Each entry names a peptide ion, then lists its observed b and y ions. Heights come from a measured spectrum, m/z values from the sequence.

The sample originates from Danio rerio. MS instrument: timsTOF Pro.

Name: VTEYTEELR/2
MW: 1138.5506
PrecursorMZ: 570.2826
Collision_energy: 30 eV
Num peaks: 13
288.203 250 y2
330.166 213 b3
417.246 452 y3
493.229 112 b4
546.288 675 y4
594.277 181 b5
647.336 670 y5
723.320 207 b6
810.399 999 y6
852.362 197 b7
939.442 861 y7
965.446 170 b8
1040.490 319 y8

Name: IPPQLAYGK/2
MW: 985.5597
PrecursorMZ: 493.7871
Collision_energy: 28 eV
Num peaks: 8
367.198 797 y3
436.255 666 b4
438.235 571 y4
551.319 214 y5
679.377 523 y6
776.430 999 y7
840.461 357 b8
873.483 440 y8

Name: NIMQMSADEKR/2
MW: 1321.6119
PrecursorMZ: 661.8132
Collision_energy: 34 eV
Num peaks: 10
228.134 689 b2
359.175 440 b3
432.257 999 y3
487.233 490 b4
547.283 100 y4
618.321 100 y5
705.353 500 y6
836.393 110 y7
964.452 549 y8
1095.492 90 y9

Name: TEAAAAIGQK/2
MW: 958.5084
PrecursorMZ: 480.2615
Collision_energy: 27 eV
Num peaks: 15
231.098 323 b2
275.171 232 y2
302.135 340 b3
332.193 999 y3
373.172 383 b4
444.209 209 b5
445.277 310 y4
515.246 44 b6
516.314 511 y5
587.351 222 y6
628.330 34 b7
658.388 400 y7
729.425 605 y8
813.410 40 b9
858.468 30 y9

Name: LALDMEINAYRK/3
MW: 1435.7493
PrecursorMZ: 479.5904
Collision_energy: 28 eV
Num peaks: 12
466.277 534 y3
512.766 389 y8++
537.314 139 y4
544.280 69 b5
570.279 319 y9++
626.821 347 y10++
651.357 999 y5
662.340 69 y11++
764.441 90 y6
893.484 264 y7
1024.524 333 y8
1139.551 146 y9

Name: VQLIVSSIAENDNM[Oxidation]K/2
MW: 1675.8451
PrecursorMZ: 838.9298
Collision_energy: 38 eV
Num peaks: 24
228.134 172 b2
294.148 39 y2
341.218 999 b3
408.191 17 y3
454.302 579 b4
523.218 20 y4
553.371 76 b5
637.261 92 y5
640.403 54 b6
727.435 38 b7
766.304 135 y6
837.341 312 y7
840.519 40 b8
911.556 30 b9
950.425 80 y8
1037.457 67 y9
1040.599 5 b10
1124.489 480 y10
1154.642 21 b11
1223.557 42 y11
1269.668 6 b12
1336.641 42 y12
1449.725 37 y13
1530.747 4 b14